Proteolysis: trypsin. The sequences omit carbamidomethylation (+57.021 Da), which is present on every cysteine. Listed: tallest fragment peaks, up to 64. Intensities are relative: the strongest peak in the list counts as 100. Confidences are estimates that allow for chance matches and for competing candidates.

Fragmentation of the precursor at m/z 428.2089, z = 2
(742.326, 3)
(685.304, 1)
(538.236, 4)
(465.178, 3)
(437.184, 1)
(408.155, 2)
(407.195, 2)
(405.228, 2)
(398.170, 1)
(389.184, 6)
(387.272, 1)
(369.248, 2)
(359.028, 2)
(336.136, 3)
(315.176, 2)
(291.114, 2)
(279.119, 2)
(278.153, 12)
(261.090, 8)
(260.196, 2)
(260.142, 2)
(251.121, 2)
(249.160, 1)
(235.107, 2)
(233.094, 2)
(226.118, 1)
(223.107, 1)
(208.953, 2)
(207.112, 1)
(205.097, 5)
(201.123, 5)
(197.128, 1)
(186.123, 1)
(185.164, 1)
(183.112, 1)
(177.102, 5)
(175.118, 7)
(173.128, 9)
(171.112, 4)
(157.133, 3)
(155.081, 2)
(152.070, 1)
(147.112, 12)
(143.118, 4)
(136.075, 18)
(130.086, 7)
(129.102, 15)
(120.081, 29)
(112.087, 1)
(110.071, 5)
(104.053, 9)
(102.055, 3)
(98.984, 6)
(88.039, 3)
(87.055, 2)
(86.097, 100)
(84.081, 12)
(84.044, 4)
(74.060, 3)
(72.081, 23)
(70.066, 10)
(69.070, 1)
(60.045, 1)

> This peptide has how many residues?
Number of residues: 7.

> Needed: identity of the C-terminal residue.
Lysine, symbol K.

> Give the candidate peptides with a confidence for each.
LGFMEMK
Confidence: high, 99%
Alternatives: n/a

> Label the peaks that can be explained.
- 147.11: y(1)
- 278.15: y(2)
- 407.20: y(3)
- 538.24: y(4)
- 685.30: y(5)
- 742.33: y(6)
- 171.11: b(2)
- 129.10: y(1)-H2O
- 130.09: y(1)-NH3
- 260.14: y(2)-H2O
- 389.18: y(3)-H2O
- 143.12: a(2)
- 177.10: internal GF-CO
- 205.10: internal GF
- 233.09: internal ME-CO
- 261.09: internal ME
- 336.14: internal GFM
- 408.16: internal FME
- 465.18: internal GFME
- 84.04: E-H2O immonium
- 84.08: K-NH3 immonium
- 86.10: L/I immonium
- 102.06: E immonium
- 104.05: M immonium
- 120.08: F immonium

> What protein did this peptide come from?
Glycerol-3-phosphate dehydrogenase [NAD(+)] (C4Q5J8), residues 231 to 237 (other genes whose proteins hold it: 1).

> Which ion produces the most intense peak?
The peak at m/z 86.097 is assigned to L/I immonium, which represents the immonium ion of leucine or isoleucine.

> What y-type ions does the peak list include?
y1, y2, y3, y4, y5 and y6.

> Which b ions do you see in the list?
b2.